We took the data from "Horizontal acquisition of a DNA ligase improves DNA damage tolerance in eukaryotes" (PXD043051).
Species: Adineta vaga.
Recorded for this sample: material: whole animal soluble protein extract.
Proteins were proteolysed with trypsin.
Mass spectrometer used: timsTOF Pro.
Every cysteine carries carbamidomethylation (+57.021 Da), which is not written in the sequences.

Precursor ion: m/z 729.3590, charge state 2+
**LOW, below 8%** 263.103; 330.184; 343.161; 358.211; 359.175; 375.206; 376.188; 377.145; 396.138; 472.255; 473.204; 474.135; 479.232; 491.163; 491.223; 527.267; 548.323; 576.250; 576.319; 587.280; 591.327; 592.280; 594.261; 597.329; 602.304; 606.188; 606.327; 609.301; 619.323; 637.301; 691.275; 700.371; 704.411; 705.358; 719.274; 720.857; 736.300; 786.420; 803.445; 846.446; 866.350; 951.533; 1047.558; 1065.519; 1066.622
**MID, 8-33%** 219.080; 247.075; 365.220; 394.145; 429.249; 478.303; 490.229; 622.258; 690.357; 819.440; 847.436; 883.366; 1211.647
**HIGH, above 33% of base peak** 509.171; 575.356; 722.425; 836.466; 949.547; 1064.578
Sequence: DMFDINFPIFAK
Confidence in the match: confident
Modifications: none
Calculated mass: 1456.7061 Da
Precursor mass error: -1.8 ppm
Explained intensity: 81%
Observed mass: 1456.703 Da
Order not fixed by the main ion series: D1-M2, F10-K12
Ion assignments:
y3	365.220
y4	478.303
y5	575.356
y6	722.425
y7	836.466
y8	949.547
y9	1064.578
y10	1211.647
y10²⁺	606.327
b2	247.075
b3	394.145
b4	509.171
b5	622.258
b6	736.300
b7	883.366
y7-NH3	819.440
y9-NH3	1047.558
b4-H2O	491.163
b6-NH3	719.274
a2	219.080
a5	594.261
internal-FD	263.103
internal-DIN	343.161
internal-FPI	358.211
internal-INF	375.206
internal-FDI	376.188
internal-PIFA	429.249
internal-INFP	472.255
internal-FDIN	490.229